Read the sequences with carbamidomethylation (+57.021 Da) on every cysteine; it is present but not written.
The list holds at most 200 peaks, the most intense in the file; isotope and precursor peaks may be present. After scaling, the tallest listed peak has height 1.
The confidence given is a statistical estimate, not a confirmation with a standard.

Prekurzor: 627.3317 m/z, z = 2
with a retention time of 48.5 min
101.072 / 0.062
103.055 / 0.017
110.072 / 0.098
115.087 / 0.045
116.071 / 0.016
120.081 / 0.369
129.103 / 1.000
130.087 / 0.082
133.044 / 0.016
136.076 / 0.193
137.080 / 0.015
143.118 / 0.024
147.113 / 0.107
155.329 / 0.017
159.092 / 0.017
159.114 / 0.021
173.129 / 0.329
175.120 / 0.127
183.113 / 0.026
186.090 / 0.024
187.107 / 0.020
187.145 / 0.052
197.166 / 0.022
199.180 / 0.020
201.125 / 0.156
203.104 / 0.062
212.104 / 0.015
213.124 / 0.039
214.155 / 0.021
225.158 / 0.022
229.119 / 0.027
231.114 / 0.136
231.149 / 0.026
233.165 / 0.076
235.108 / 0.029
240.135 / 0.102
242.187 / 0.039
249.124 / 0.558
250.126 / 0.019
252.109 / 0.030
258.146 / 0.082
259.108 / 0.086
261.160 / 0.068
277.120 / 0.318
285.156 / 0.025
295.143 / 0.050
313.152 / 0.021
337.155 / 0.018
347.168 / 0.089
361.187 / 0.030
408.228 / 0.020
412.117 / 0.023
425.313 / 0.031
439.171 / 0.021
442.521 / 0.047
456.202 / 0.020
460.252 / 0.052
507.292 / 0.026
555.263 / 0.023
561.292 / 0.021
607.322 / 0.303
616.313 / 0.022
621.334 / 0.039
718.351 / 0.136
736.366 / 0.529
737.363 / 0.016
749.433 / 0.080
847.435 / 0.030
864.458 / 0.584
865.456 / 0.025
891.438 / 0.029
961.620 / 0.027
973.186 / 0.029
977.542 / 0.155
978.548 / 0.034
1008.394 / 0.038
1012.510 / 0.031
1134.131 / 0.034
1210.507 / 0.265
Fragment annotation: F immonium = 120.081 | int FI-CO = 233.165 | int KE-H2O = 240.135 | int IK = 242.187 | a2 = 249.124 | a2 isotope = 250.126 | int KE = 258.146 | b2-H2O = 259.108 | int FI = 261.160 | b2 = 277.120 | y3 = 347.168 | y4 = 460.252 | y5 = 607.322 | y6-H2O = 718.351 | y6 = 736.366 | y6 isotope = 737.363 | y7-NH3 = 847.435 | y7 = 864.458 | y7 isotope = 865.456 | y8 = 977.542 | y8 isotope = 978.548
Best match: EFIKEFIGRD
P(correct): 0.99
Close rivals: nothing close
Modified residues: none
Calculated monoisotopic mass: 1252.6452 Da
Share of listed intensity explained: 49%
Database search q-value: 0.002
Precursor neutral mass: 1252.649 Da
Stretches of unproven order: E1-F2, G8-D10

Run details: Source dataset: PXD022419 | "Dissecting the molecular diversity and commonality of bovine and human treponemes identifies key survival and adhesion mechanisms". Digestion of the proteins employed trypsin. Run on Q Exactive.